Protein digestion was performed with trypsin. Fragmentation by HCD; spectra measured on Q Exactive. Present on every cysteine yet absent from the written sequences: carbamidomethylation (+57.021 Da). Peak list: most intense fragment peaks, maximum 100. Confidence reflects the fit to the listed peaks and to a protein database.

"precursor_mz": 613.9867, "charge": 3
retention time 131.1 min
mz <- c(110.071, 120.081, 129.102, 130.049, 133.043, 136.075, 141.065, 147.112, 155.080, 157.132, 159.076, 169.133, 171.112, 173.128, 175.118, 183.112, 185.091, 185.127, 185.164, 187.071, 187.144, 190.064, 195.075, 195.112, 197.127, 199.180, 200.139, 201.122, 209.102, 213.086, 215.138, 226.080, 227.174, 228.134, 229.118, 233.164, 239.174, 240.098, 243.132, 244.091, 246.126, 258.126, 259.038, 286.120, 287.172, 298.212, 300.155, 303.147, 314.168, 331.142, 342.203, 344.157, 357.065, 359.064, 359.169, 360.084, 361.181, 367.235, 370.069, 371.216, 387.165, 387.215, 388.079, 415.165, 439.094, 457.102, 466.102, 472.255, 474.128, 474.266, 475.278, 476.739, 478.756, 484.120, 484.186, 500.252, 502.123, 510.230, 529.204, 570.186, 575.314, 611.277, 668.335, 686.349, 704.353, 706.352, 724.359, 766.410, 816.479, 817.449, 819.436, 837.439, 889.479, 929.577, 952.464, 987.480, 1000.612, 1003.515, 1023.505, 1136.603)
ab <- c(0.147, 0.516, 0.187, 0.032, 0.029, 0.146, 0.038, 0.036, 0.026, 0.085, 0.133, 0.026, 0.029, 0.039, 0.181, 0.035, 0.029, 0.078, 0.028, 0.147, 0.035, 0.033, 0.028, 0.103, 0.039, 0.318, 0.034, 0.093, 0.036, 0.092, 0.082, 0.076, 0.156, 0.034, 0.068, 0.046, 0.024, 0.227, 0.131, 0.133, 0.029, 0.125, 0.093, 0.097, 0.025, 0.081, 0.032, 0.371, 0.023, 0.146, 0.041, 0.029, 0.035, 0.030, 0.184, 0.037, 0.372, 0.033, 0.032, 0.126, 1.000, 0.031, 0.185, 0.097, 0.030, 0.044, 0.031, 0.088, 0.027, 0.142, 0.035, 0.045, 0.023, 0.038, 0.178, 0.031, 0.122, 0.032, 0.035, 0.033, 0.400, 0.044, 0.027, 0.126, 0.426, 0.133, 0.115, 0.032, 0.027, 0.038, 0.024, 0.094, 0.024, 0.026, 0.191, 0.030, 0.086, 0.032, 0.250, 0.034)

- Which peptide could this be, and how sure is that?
  DASVHTLLDALETLGER
P(correct): 99%

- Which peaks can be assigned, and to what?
  - 704.353: y6+
- 575.314: y5+
- 361.181: y3+
- 1023.505: b10+
- 952.464: b9+
- 175.118: y1+
- 187.071: b2+
- 110.071: immonium H
- 474.266: y4+
- 706.352: b7-H2O+
- 159.076: a2+
- 686.349: y6-H2O+
- 724.359: b7+
- 837.439: b8+
- 476.739: b9++
- 611.277: b6+
- 342.203: int LLD
- 817.449: y7+
- 1136.603: b11+
- 510.230: b5+
- 300.155: int LDA
- 1003.515: y9+
- 344.157: y3-NH3+
- 819.436: b8-H2O+
- 314.168: int ALE